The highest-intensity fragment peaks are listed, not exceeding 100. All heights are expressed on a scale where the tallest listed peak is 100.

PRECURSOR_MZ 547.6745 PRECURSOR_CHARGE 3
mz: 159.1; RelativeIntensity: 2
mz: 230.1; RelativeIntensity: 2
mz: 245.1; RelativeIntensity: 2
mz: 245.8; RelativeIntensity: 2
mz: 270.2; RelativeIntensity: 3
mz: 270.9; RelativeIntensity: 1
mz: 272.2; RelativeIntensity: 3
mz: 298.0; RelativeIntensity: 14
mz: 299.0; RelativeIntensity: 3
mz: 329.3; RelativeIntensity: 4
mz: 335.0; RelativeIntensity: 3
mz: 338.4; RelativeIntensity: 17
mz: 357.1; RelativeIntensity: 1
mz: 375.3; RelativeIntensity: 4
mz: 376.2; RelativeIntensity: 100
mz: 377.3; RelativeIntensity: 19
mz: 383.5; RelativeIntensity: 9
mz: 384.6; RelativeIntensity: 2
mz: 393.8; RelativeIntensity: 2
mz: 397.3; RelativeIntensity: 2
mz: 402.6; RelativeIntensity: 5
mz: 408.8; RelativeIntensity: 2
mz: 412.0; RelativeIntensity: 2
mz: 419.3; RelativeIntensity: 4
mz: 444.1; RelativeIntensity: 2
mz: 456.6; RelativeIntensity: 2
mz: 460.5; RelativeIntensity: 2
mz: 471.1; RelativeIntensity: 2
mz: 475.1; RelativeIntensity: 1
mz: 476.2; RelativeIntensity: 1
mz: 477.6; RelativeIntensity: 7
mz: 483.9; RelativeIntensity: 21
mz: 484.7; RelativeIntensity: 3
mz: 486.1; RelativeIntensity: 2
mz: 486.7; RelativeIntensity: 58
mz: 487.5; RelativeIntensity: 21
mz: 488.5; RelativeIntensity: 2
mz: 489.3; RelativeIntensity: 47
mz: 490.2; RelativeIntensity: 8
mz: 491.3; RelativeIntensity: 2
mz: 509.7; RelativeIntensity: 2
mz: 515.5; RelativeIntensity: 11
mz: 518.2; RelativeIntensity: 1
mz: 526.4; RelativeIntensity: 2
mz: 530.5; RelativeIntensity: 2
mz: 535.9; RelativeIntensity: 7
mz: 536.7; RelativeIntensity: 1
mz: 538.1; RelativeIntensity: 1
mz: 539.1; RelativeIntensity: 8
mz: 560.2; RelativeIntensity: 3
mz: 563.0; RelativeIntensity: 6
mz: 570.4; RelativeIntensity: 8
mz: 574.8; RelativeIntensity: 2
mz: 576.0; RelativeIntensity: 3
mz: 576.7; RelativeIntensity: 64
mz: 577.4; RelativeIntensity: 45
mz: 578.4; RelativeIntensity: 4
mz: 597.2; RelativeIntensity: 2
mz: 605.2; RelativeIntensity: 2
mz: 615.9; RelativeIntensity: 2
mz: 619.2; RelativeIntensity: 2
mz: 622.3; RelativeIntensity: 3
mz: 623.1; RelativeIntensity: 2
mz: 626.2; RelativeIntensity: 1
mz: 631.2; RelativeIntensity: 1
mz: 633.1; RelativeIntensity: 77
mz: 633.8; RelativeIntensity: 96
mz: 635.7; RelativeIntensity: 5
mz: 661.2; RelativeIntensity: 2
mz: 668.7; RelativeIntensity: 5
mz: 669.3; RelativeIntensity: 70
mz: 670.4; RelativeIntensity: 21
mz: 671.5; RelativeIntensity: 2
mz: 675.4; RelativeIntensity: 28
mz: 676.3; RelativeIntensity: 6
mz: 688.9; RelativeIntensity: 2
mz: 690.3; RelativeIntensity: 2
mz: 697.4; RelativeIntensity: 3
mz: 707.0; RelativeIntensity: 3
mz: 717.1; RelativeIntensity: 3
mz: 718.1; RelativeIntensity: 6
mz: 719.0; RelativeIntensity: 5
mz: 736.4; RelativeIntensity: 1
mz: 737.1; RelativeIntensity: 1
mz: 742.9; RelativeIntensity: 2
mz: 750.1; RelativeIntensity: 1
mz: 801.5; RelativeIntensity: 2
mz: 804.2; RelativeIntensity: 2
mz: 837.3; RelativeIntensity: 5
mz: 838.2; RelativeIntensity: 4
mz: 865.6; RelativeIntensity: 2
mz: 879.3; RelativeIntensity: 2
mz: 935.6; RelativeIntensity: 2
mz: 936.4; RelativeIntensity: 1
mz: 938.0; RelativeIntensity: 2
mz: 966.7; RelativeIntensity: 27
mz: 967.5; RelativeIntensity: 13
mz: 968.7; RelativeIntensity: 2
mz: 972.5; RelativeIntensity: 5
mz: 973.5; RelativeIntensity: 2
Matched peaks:
  376.2 y1 +K[+229.1629]
  489.3 y2 +I
  675.4 y3 +W
  338.4 y3 2+
  402.6 y4 2+ +E
  972.5 y6 +PA
  486.7 y6 2+
  570.4 b4
  669.3 b5 +V
  383.5 b6 2+ +P
  419.3 b7 2+ +A
  966.7 b8 +E
  483.9 b8 2+
  576.7 b9 2+ +W
  633.8 b10 2+ +I
  159.1 immonium W
  377.3 y1 M+1
  490.2 y2 M+1
  670.4 b5 M+1
  676.3 y3 M+1
  967.5 b8 M+1
  973.5 y6 M+1
Sequence: [+229.1629]-AAVVVPAEWIK[+229.1629] (almost certain)
Formula: C73[13C]8H131N15[15N]2O18
Calculated mass: 1640.0067 Da
Precursor mass error: -3.1 ppm
Backbone bonds with an ion: 7 of 10
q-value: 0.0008
Protein match: THO complex subunit 2 (THOC2, Q8NI27)
Species: Homo sapiens
Termini: one end was not made by the enzyme
Stretches of unproven order: A1-V4

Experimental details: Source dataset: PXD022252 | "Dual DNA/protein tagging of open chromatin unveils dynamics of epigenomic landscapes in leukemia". The sample analysed here came from Homo sapiens. Sample details: material: nuclear lysate; extract: streptavidin enrichment of biotin-tagged chromatin proteins. The protease used was trypsin. Mass spectrometer: LTQ Orbitrap. Fragmentation method: CID. Fragments were measured at unit resolution, so match them within 0.5 m/z.